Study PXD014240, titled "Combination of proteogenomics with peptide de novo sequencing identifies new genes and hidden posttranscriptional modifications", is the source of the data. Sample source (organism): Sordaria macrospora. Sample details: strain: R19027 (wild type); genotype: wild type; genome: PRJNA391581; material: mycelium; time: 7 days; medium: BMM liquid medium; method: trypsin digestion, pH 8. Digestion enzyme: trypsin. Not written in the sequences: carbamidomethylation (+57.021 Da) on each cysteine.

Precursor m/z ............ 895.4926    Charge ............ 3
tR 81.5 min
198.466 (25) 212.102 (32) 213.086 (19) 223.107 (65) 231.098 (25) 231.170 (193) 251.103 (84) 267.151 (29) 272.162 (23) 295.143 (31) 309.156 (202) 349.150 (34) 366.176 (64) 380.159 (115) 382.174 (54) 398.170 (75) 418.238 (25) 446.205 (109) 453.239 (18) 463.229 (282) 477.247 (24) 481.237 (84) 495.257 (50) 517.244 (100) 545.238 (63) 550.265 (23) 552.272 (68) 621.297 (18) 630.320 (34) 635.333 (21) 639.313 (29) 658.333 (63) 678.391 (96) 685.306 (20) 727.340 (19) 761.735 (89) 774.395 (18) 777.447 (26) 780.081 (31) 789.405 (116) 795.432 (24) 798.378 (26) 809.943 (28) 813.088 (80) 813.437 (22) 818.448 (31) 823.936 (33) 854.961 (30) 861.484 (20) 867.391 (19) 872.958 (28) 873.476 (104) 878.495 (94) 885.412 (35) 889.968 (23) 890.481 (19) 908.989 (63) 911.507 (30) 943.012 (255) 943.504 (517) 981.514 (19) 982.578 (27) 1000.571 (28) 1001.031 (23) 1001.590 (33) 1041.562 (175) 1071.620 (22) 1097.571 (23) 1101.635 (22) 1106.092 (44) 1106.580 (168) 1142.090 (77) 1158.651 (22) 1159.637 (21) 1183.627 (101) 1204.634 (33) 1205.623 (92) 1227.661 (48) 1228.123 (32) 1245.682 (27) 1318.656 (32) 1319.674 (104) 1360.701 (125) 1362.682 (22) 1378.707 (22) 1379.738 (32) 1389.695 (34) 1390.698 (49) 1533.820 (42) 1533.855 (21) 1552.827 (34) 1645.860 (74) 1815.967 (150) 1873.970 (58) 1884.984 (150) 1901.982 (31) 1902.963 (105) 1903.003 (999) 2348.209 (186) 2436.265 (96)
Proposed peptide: YSFFLSSAPLKHPGLVASPPNATAVL (0.90)
Modified residues: none
Molecular formula: C127H194N30O34
Explained intensity: 54%
Bond coverage: 11 of 25
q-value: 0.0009
From protein: Cyclase (SMACR_03917, A0A8S9A343)
Taxon: Sordaria macrospora
Fragment ions: {"212.102": "int PN", "223.107": "a2+", "231.170": "y2+", "251.103": "b2+", "295.143": "int FF", "309.156": "int PPN", "380.159": "b3-H2O+", "382.174": "int SFF", "398.170": "b3+", "481.237": "int PPNAT", "495.257": "int SFFL", "517.244": "a4+", "545.238": "b4+", "552.272": "int PPNATA", "658.333": "b5+", "727.340": "b6-H2O+", "777.447": "y16-H2O++", "872.958": "b16++", "885.412": "b8-H2O+", "943.012": "b18-H2O++", "943.504": "b18-NH3++", "1097.571": "b21-NH3++", "1106.092": "b21++", "1183.627": "b23-NH3++", "1227.661": "b24++", "1360.701": "b12-H2O+", "1378.707": "b12+", "1645.860": "b15+", "1815.967": "b17+", "1884.984": "b18-H2O+", "1903.003": "b18+", "2436.265": "b24-H2O+"}